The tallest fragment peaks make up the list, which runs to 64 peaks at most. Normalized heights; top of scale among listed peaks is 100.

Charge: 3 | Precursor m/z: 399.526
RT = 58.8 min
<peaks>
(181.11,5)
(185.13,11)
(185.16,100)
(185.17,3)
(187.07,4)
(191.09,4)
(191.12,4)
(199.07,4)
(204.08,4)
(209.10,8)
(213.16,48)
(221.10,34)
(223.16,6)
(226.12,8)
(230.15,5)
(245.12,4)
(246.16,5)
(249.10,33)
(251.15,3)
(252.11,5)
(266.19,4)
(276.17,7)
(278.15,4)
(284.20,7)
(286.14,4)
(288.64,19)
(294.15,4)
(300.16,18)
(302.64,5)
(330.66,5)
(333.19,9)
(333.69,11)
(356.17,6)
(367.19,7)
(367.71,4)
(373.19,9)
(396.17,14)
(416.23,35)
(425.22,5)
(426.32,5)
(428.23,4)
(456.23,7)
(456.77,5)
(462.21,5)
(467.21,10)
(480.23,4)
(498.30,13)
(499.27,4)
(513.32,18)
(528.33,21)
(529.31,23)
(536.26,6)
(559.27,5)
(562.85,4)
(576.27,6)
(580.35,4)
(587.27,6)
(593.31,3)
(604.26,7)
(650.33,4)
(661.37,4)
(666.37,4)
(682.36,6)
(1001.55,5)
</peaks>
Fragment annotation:
mz,ion
333.19,y3+ +ASR
480.23,y4+ +M[+15.9949]
593.31,y5+ +L
249.10,b2+ +[-18.0106]-EH
396.17,b3+ +F
467.21,b4+ +A
604.26,b5+ +H
302.64,b5++
245.12,y2-NH3+
416.23,y4-CH4SO+
462.21,y4-H2O+
529.31,y5-CH4SO+
666.37,y6-CH4SO+
221.10,a2+
576.27,a5+
356.17,internal HFA
Candidates, best first:
1) [-18.0106]-EHFAHLM[+15.9949]ASR 25%
Neutral mass: 1195.556 Da

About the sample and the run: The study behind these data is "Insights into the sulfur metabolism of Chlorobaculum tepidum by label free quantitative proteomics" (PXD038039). Sample from Chlorobaculum tepidum TLS. Label-free proteomics of the green sulfur bacterium Chlorobaculum tepidum at different metabolic states: sulfur production (10 h), start (20 h) and end (40 h) of sulfur consumption after incubation. Whole cell lysates and purified extracellular sulfur globules were analysed. Recorded for this sample: material: whole cell lysate; time: 20 hours post incubation. Cleavage enzyme: trypsin. Fragmentation mode: HCD.